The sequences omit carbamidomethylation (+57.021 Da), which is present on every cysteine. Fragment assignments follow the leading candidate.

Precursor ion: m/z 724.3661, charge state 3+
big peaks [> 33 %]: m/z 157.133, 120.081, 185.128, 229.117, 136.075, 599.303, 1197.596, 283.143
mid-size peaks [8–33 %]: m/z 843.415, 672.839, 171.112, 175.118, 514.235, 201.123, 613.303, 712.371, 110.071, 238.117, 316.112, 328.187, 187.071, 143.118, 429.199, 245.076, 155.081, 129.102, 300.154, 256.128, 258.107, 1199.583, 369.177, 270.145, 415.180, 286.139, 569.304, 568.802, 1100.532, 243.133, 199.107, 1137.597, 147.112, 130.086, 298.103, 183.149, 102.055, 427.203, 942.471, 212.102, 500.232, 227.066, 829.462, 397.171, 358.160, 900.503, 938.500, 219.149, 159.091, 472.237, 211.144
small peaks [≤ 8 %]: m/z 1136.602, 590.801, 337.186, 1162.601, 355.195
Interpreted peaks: 175.118 = y1 +R; 427.203 = y3 +HD; 514.235 = y4 +S; 613.303 = y5 +V; 712.371 = y6 +V; 843.415 = y7 +M; 942.471 = y8 +V; 1100.532 = y10 +GT; 1197.596 = y11 +P; 672.839 = y12^2+ +F; 185.128 = b2 +AL; 429.199 = b4 +ED; 500.232 = b5 +A; 599.303 = b6 +V; 157.133 = a2; 472.237 = a5; 143.118 = AV-CO internal; 155.081 = PG internal; 171.112 = AV internal; 187.071 = DA internal; 201.123 = TV internal; 227.066 = ED-H2O internal; 229.117 = VE internal; 238.117 = PGT-H2O internal; 243.133 = LE internal; 245.076 = ED internal; 256.128 = PGT internal; 286.139 = DAV internal; 298.103 = EDA-H2O internal; 300.154 = AVE internal; 316.112 = EDA internal; 328.187 = VEV internal; 355.195 = PGTV internal; 358.160 = LED internal; 415.180 = EDAV internal; 102.055 = imm. E; 110.071 = imm. H; 120.081 = imm. F
Candidate: ALEDAVEVFPGTVMVVSHDR
Probability correct: 0.99
PTMs: none
Theoretical neutral mass: 2170.0729 Da
Explained intensity: 73%
Backbone bonds with an ion: 14 of 19
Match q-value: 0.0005
Residues whose order the peaks leave open: A1-L2, E3-D4, E7-V8, G11-T12, H18-D19

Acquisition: Cleavage enzyme: trypsin. Instrument: Q Exactive; fragmentation: HCD.